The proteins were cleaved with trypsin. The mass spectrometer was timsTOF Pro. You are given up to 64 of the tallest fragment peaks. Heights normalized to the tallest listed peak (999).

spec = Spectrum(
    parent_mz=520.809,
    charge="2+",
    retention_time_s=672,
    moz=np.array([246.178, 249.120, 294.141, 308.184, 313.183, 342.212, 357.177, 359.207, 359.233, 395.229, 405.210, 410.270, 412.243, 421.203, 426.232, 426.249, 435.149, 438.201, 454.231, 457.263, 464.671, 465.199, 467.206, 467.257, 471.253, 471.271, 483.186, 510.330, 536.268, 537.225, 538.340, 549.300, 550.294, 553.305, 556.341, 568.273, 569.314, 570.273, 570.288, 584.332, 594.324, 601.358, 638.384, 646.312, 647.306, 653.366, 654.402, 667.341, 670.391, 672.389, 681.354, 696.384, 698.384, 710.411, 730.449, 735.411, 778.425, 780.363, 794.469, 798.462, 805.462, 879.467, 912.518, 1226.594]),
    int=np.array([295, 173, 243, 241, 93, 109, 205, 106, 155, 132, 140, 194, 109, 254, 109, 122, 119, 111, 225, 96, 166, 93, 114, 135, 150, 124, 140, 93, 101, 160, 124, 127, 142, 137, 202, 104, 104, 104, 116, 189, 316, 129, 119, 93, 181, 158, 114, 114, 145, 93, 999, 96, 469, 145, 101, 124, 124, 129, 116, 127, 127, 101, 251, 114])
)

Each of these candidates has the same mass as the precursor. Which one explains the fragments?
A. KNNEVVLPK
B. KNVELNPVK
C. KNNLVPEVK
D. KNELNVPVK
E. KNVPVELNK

Choice B (KNVELNPVK).

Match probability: 99%
Annotation:
246.178	y2
342.212	b3
357.177	internal ELN
454.231	b4-NH3
471.253	b4
556.341	a5
584.332	b5
681.354	b6-NH3
698.384	b6
798.462	y7
912.518	y8